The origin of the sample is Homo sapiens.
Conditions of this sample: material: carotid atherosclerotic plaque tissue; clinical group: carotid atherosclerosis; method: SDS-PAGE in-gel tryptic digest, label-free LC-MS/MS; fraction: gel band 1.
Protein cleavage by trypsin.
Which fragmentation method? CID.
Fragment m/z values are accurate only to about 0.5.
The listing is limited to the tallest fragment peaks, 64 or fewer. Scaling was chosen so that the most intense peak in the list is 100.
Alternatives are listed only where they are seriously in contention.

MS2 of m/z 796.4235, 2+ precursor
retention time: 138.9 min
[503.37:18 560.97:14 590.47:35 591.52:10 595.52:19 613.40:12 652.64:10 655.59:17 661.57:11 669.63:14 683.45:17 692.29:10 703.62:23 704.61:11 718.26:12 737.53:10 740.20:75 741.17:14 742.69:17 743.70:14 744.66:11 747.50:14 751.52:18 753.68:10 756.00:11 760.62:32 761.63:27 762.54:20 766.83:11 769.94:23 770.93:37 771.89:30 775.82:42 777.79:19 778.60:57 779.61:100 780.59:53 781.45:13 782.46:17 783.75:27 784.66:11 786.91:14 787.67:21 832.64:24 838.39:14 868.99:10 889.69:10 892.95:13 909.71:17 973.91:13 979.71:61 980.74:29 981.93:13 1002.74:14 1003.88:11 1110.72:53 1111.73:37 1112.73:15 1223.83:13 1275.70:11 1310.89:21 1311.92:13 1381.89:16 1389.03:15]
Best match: no reliable match